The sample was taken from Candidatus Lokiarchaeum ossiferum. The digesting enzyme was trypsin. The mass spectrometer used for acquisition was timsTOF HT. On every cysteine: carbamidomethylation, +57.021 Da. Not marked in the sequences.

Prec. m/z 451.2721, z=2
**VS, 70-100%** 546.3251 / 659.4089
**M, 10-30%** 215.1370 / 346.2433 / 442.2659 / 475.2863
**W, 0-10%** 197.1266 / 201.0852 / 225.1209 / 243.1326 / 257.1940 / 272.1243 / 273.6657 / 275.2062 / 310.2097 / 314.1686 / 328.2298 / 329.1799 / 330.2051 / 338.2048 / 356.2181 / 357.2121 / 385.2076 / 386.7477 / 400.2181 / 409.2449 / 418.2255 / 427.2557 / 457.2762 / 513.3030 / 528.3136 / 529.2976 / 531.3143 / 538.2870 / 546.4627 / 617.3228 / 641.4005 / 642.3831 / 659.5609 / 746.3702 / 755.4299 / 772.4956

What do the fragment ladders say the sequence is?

The precursor appears at m/z 451.2721 with charge 2+; its neutral mass is 900.530 Da.

We read the y series from the C-terminus, starting from water plus a proton (19.018):
y2 275.2062: +256.1884 = perhaps K + K
y3 346.2433: +71.0371 = A
y4 475.2863: +129.0430 = E
y5 546.3251: +71.0388 = A
y6 659.4089: +113.0838 = L/I
y7 772.4956: +113.0867 = L/I
Between the last y ion and the whole peptide (MH+): 129.04 = E

With a proton (1.007) as the starting point, the b ladder from the N-terminus reads:
b2 243.1326: +242.1253 = a gap that may be E + L/I, or K + N (this step gives no order)
b3 356.2181: +113.0855 = L/I
b4 427.2557: +71.0376 = A
b 755.4299: +328.1742 = a gap, left open
Going from the last b ion to the whole peptide (MH+ minus water): 128.10 = K

Given the precursor mass, the b ion at 755.4299 and the y ion at 275.2062 break bonds that are 128.09 apart: K

The peptide matched here is EILAEAKK; its mass is calculated as 900.528 Da. These steps cannot tell L from I.

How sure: 99%
What each peak is:
201.0852,int. AE
215.1370,a2+
225.1209,b2-H2O+
243.1326,b2+
272.1243,int. AEA
273.6657,y5++
275.2062,y2+
314.1686,int. LAE
329.1799,int. EAK
330.2051,y6++
338.2048,b3-H2O+
346.2433,y3+
356.2181,b3+
385.2076,int. LAEA
386.7477,y7++
400.2181,int. AEAK
409.2449,b4-H2O+
427.2557,b4+
442.2659,parent-H2O++
457.2762,y4-H2O+
475.2863,y4+
528.3136,y5-H2O+
529.2976,y5-NH3+
538.2870,b5-H2O+
546.3251,y5+
641.4005,y6-H2O+
642.3831,y6-NH3+
659.4089,y6+
755.4299,b7+
772.4956,y7+